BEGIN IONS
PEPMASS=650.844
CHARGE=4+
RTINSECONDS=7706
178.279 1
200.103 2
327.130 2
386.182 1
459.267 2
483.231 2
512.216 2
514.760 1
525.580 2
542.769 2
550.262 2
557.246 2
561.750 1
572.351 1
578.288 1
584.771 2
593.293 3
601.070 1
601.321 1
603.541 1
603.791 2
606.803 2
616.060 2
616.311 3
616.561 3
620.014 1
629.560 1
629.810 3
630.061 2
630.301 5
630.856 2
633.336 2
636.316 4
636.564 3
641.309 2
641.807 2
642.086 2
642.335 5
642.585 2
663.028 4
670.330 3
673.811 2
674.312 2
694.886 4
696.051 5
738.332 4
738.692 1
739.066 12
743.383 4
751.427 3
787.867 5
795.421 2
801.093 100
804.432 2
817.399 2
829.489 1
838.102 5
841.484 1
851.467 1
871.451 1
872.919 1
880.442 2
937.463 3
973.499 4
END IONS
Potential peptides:
1. AQWEVERAELQAQIAFLQGERK (0.90)
Modified residues: none
Elemental formula: C115H182N34O35
Calculated monoisotopic mass: 2599.3507 Da
Cleavages seen: 9 of 21
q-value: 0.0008
Observed mass: 2599.347 Da
Stretches of unproven order: A1-Q2, A8-E9, A12-K22
Explained peaks: 200.10 [b2], 386.18 [b3], 550.26 [b9^2+], 601.07 [y20^4+], 601.32 [y20^4+ isotope], 606.80 [b10^2+], 620.01 [y16^3+], 630.86 [y11^2+], 663.03 [y17^3+], 694.89 [y12^2+], 696.05 [y18^3+], 739.07 [y19^3+], 751.43 [y13^2+], 801.09 [y20^3+], 851.47 [y15^2+]

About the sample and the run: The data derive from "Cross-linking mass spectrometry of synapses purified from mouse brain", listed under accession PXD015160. Source organism: Mus musculus. The sample: material: hippocampal synaptosomes; treatment: DSSO cross-linking. The proteins underwent trypsin digestion. Note that the data were acquired on LTQ Orbitrap with CID fragmentation.